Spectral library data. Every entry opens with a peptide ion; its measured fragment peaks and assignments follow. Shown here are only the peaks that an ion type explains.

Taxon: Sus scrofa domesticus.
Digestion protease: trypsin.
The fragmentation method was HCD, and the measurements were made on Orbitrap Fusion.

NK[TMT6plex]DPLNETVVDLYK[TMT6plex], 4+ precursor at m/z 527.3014
136.0755 / 0.451 (imm(Y))
173.1281 / 0.060 (int TV-28)
183.1489 / 0.132 (int PL-28)
201.1230 / 0.139 (int TV)
211.1437 / 0.044 (int PL)
213.0867 / 0.045 (int DP)
215.1022 / 0.045 (int VD)
226.0819 / 0.064 (int NE-18)
230.1699 / 0.377 (tag ion)
244.0925 / 0.084 (int NE)
325.1868 / 0.101 (int PLN)
342.6972 / 0.076 (b4^2)
376.2755 / 1.000 (y1)
454.2294 / 0.063 (int PLNE)
456.2610 / 0.044 (b6^2)
472.3077 / 0.200 (b2)
512.2692 / 0.047 (b7-17^2)
520.7826 / 0.068 (b7^2)
539.3388 / 0.843 (y2)
562.3012 / 0.080 (b8-18^2)
562.7981 / 0.105 (b8-17^2)
571.3061 / 0.075 (b8^2)
587.3348 / 0.489 (b3)
598.3391 / 0.084 (y8^2)
652.4228 / 0.149 (y3)
767.4495 / 0.178 (y4)
797.4705 / 0.183 (b5)
866.5137 / 0.041 (y5)
911.5134 / 0.058 (b6)
Certainty: 99%

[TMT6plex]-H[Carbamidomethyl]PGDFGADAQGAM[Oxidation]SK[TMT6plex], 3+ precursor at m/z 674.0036
110.0709 / 0.103 (imm(H))
120.0807 / 0.076 (imm(F))
212.6284 / 0.418 (b1^2)
230.1697 / 0.577 (tag ion)
289.6659 / 0.077 (b3^2)
347.1789 / 0.691 (b4^2)
376.2751 / 0.387 (y1)
396.2550 / 0.205 (a1)
420.7133 / 0.312 (b5^2)
424.2499 / 0.676 (b1)
445.2962 / 0.103 (y2-18)
449.2238 / 0.584 (b6^2)
463.3075 / 0.570 (y2)
484.7436 / 0.195 (b7^2)
542.2560 / 1.000 (b8^2)
546.3439 / 0.350 (y3-64)
577.7777 / 0.125 (b9^2)
610.3421 / 0.227 (y3)
617.3813 / 0.171 (y4-64)
693.3508 / 0.295 (b4)
738.4013 / 0.276 (y5)
802.4624 / 0.094 (y6-64)
840.4237 / 0.084 (b5)
897.4437 / 0.086 (b6)
968.4745 / 0.082 (b7)
1083.5035 / 0.194 (b8)
1154.5420 / 0.104 (b9)
Certainty: 90%

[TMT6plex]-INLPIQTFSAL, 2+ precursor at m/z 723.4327
101.0707 / 0.063 (imm(Q))
120.0804 / 0.304 (imm(F))
132.1015 / 0.051 (y1)
159.0759 / 0.054 (int SA)
203.1385 / 0.042 (y2)
212.1024 / 0.134 (int QT-18)
217.0966 / 0.078 (int FS-18)
221.1278 / 0.088 (int TF-28)
230.1131 / 0.034 (int QT)
230.1696 / 0.109 (tag ion)
235.1070 / 0.033 (int FS)
249.1227 / 0.039 (int TF)
315.2589 / 0.040 (a1)
339.2021 / 0.079 (int PIQ)
343.2538 / 0.095 (b1)
457.2967 / 0.311 (b2)
542.3860 / 0.188 (a3)
570.3807 / 1.000 (b3)
667.4332 / 0.093 (b4)
752.5224 / 0.113 (a5)
780.5173 / 0.513 (b5)
880.5813 / 0.039 (a6)
908.5748 / 0.174 (b6)
991.6129 / 0.088 (b7-18)
1009.6232 / 0.052 (b7)
Certainty: 99%